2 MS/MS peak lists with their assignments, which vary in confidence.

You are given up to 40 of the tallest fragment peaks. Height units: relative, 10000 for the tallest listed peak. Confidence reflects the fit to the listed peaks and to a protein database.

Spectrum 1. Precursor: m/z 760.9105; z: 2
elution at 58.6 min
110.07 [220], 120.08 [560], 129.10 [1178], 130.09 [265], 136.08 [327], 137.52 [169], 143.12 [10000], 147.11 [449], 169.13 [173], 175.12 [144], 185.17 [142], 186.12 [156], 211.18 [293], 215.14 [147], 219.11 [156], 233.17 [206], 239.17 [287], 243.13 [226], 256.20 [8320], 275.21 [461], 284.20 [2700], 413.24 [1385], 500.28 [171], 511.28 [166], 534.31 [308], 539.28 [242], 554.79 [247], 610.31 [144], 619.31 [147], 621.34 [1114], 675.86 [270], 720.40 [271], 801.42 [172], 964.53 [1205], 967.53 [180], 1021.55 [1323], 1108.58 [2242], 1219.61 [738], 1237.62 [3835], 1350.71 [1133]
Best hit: [Carbamidomethyl]-ILESGPFVSC[Carbamidomethyl]VKK
Match confidence: 0.75
Peak identities:
ion	m/z
imm F	120.08
y1-H2O	129.10
y1-NH3	130.09
a1	143.12
y1	147.11
int. LE-CO	215.14
int. LE	243.13
a2	256.20
y2	275.21
b2	284.20
b3	413.24
b4	500.28
y9 2+	511.28
y4	534.31
b5-H2O	539.28
y10 2+	554.79
y11-H2O 2+	610.31
y11 2+	619.31
y5	621.34
y12 2+	675.86
y6	720.40
b7	801.42
y8	964.53
y9	1021.55
y10	1108.58
y11-H2O	1219.61
y11	1237.62
y12	1350.71

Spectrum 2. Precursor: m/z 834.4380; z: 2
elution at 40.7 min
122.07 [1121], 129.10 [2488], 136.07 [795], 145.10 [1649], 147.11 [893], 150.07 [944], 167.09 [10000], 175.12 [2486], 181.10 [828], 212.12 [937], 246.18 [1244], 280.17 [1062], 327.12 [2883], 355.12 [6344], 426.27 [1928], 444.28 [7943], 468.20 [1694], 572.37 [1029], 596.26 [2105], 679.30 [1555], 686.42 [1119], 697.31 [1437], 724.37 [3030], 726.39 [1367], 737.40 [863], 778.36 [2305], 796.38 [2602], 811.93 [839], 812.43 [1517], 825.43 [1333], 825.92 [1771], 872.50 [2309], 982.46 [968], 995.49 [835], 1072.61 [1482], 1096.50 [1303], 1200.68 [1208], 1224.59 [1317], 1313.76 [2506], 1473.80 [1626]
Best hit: [Carbamidomethyl]-HC[Carbamidomethyl]LQTVWNKPTVK
Match confidence: 0.45
Other contenders: H[Carbamidomethyl]C[Carbamidomethyl]LQTVWNKPTVK, 0.40
Taxon: Homo sapiens
Peak identities (best match):
ion	m/z
y1-H2O	129.10
y1	147.11
a1	167.09
y2	246.18
a2	327.12
b2	355.12
y4-H2O	426.27
y4	444.28
b3	468.20
y5	572.37
b4	596.26
b5-H2O	679.30
y6	686.42
b5	697.31
y12 2+	737.40
b6-H2O	778.36
b6	796.38
precursor-H2O 2+	825.43
precursor-NH3 2+	825.92
y7	872.50
b7	982.46
y9	1072.61
b8	1096.50
y10	1200.68
b9	1224.59
y11	1313.76
y12	1473.80

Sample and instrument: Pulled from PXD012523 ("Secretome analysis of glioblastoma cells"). Origin (species): Homo sapiens. The sample: strain: LN308 glioblastoma cell line; material: conditioned medium (secretome); medium: serum-free DMEM; extract: ethanol-precipitated proteins, tryptic digest. For digestion, trypsin was used. The peptide ions were fragmented by HCD; the mass spectrometer was Q Exactive.